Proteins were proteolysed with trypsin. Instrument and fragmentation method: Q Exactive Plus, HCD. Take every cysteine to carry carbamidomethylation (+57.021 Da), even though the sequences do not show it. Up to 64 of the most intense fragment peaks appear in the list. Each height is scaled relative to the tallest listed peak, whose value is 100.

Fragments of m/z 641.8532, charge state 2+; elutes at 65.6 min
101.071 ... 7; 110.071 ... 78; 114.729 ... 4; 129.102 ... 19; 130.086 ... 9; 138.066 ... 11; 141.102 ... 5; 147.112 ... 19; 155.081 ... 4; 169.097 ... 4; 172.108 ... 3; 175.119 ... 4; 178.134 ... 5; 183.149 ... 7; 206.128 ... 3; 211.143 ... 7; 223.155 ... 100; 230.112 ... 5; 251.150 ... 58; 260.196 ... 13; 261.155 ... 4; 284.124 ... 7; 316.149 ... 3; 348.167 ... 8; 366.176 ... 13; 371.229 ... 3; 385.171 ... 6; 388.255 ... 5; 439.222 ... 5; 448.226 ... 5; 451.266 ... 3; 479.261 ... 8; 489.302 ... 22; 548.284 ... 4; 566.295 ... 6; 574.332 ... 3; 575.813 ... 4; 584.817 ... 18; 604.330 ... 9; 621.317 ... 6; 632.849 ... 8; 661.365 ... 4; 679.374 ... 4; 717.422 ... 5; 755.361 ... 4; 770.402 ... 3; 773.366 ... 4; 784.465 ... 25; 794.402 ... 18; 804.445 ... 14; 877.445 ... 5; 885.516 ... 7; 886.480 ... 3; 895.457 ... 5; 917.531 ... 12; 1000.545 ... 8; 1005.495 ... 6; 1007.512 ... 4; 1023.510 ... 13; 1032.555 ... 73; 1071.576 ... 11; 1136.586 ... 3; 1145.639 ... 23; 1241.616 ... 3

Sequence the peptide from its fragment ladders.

Neutral mass 1281.692 Da (precursor m/z 641.8532, 2+).

y ladder from the C-terminus, baseline water + proton = 19.018:
y1 147.112: +128.094 = K
y2 260.196: +113.084 = L/I
y3 388.255: +128.059 = Q
y4 489.302: +101.047 = T
y5 604.330: +115.028 = D
y7 804.445: +200.115 = a gap that fits L/I + S, or T + V (order open)
y8 917.531: +113.086 = L/I
y9 1032.555: +115.024 = D
y10 1145.639: +113.084 = L/I
Step from the final y ion to the whole peptide (MH+): 137.06 = H

Take a proton (1.007) as the start and read the b series from the N-terminus:
b2 251.150: +250.143 = a gap that fits H + L/I (order open)
b3 366.176: +115.026 = D
b4 479.261: +113.085 = L/I
b5 566.295: +87.034 = S
b6 679.374: +113.079 = L/I
b7 794.402: +115.028 = D
b8 895.457: +101.055 = T
b9 1023.510: +128.053 = Q
b10 1136.586: +113.076 = L/I
Beyond the last b ion, up to the whole peptide (MH+, less water): 128.10 = K

Match: HIDLSIDTQIK, calculated mass 1281.693 Da. Caveat: nothing in these steps tells L from I.

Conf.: 99%
Ion assignments: 147.112 [y1]; 260.196 [y2]; 388.255 [y3]; 489.302 [y4]; 604.330 [y5]; 804.445 [y7]; 917.531 [y8]; 1032.555 [y9]; 1145.639 [y10]; 251.150 [b2]; 366.176 [b3]; 479.261 [b4]; 566.295 [b5]; 679.374 [b6]; 794.402 [b7]; 895.457 [b8]; 448.226 [b8++]; 1023.510 [b9]; 1136.586 [b10]; 129.102 [y1-H2O]; 130.086 [y1-NH3]; 371.229 [y3-NH3]; 348.167 [b3-H2O]; 548.284 [b5-H2O]; 661.365 [b6-H2O]; 877.445 [b8-H2O]; 439.222 [b8-H2O++]; 1005.495 [b9-H2O]; 223.155 [a2]; 451.266 [a4]; 632.849 [prec-H2O++]; 230.112 [int. TQ]; 316.149 [int. DLS]; 101.071 [Q immonium]; 110.071 [H immonium]